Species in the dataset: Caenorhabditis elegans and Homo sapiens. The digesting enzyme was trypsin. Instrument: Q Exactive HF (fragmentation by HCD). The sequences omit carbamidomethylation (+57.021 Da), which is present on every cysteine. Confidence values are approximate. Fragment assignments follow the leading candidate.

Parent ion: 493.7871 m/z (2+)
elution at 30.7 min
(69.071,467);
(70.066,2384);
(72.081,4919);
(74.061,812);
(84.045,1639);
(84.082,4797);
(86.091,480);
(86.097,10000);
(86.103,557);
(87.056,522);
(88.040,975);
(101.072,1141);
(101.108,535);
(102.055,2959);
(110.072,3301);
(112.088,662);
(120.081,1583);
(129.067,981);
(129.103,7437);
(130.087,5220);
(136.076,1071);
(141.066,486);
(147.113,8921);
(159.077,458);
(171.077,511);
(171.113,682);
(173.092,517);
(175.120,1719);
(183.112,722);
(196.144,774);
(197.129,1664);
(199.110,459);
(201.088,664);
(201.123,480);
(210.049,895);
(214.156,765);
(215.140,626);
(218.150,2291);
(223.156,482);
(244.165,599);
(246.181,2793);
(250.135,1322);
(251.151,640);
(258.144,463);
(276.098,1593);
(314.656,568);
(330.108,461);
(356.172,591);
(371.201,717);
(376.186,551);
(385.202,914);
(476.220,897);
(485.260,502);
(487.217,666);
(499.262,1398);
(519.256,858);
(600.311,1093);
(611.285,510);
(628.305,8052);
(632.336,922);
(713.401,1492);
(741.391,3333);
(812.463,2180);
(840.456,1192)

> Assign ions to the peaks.
147.113 -> y1 +K, 246.181 -> y2 +V, 371.201 -> b3 +RDV, 499.262 -> b4 +Q, 250.135 -> b4 2+, 628.305 -> b5 +E, 314.656 -> b5 2+, 741.391 -> b6 +I, 840.456 -> b7 +V, 129.103 -> y1-H2O, 130.087 -> y1-NH3, 611.285 -> b5-NH3, 600.311 -> a5, 812.463 -> a7, 72.081 -> immonium V, 84.045 -> immonium E-H2O, 84.082 -> immonium K-NH3, 86.097 -> immonium L/I, 88.040 -> immonium D, 101.072 -> immonium Q, 101.108 -> immonium K, 102.055 -> immonium E, 112.088 -> immonium R-NH3

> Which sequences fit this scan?
RDVQEIVK, probability 95%

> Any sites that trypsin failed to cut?
Yes: after R1 (1 in all).

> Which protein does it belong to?
Spliceosome RNA helicase DDX39B homolog (hel-1, Q18212, Caenorhabditis elegans), residues 205 to 212.